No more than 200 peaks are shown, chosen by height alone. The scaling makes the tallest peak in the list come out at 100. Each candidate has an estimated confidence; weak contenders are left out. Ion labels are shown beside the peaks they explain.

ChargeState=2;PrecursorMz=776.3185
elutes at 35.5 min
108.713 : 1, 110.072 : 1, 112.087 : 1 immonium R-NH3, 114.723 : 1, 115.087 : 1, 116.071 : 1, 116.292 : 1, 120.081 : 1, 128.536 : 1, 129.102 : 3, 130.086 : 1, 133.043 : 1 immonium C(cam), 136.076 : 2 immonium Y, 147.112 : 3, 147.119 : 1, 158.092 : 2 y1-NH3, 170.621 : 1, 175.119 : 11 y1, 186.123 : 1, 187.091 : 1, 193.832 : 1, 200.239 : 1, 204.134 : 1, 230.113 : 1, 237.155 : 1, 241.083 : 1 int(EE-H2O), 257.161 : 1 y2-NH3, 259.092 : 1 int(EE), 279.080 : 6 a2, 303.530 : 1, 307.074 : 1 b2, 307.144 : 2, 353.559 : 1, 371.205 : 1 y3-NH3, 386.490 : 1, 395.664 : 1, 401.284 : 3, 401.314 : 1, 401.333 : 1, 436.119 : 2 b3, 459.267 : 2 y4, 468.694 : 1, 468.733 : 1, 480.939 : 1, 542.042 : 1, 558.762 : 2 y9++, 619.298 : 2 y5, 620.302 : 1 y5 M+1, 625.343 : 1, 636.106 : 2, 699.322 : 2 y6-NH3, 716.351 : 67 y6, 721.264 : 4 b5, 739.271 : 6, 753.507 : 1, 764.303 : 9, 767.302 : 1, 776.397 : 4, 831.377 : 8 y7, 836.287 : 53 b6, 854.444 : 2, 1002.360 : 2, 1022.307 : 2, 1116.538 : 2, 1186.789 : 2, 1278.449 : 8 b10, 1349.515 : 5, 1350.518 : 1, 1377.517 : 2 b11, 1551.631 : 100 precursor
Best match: C(pyrocam)YEERDPC(cam)ANVR
Posterior probability: 75%
Alternative assignments: something unlisted, 25%
Neutral mass: 1550.622 Da

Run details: Derived from Schistosoma mansoni. Experimental condition: material: esophageal fragment; time: adult, 45 days after mouse infection. The digesting enzyme was trypsin.